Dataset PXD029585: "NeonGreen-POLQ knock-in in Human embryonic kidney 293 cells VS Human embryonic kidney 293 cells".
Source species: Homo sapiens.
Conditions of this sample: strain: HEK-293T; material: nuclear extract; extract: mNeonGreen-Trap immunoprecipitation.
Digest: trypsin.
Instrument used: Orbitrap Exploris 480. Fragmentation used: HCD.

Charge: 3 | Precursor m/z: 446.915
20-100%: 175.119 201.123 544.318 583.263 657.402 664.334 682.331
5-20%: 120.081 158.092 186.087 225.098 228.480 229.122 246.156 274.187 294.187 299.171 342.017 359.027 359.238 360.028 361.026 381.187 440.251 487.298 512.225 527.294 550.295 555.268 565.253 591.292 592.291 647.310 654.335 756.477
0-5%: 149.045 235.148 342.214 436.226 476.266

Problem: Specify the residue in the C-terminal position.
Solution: R, arginine.

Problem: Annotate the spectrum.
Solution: 175.12 is y1 +R, 246.16 is y2 +A, 359.24 is y3 +L, 487.30 is y4 +Q, 544.32 is y5 +G, 657.40 is y6 +L, 756.48 is y7 +V, 225.10 is b2 +HS, 381.19 is b4 +VG, 512.23 is b5 +M, 583.26 is b6 +A, 682.33 is b7 +V, 158.09 is y1-NH3, 342.21 is y3-NH3, 527.29 is y5-NH3, 565.25 is b6-H2O, 555.27 is a6, 654.34 is a7, 186.09 is internal-GQ, 299.17 is internal-LGQ

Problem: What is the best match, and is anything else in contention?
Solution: HSVGMAVLGQLAR (high, 99%)